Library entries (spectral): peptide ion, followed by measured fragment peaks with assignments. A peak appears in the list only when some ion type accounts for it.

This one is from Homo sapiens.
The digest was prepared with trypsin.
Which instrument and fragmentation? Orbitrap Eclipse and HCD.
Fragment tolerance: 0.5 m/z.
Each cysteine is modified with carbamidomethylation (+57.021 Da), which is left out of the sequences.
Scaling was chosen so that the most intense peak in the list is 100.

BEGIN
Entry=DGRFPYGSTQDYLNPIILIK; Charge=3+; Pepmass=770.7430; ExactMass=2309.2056
120.06;27 "immonium F"
129.11;50 "y1-H2O"
136.15;100 "immonium Y"
147.15;54 "y1"
555.43;27 "b10++"
685.48;75 "b12-H2O++"
696.48;66 "y6"
697.43;29 "y6 M+1"
736.48;37 "b6"
793.29;41 "b7"
810.54;64 "y7"
880.39;49 "b8"
923.62;60 "y8"
924.55;36 "y8 M+1"
1086.68;45 "y9"
1201.66;43 "y10"
1202.77;27 "y10 M+1"
1224.52;43 "b11"
END
Confidence: 0.99

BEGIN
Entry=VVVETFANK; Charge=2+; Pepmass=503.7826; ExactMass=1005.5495
120.13;52 "immonium F"
129.10;41 "y1-H2O"
147.19;42 "y1"
171.07;41 "a2"
181.09;28 "b2-H2O"
199.19;45 "b2"
261.12;24 "y2"
280.15;17 "b3-H2O"
479.19;14 "y4"
528.30;14 "b5"
580.29;47 "y5"
581.33;14 "y5 M+1"
709.35;69 "y6"
710.35;21 "y6 M+1"
808.48;100 "y7"
809.46;42 "y7 M+1"
END
Confidence: 0.99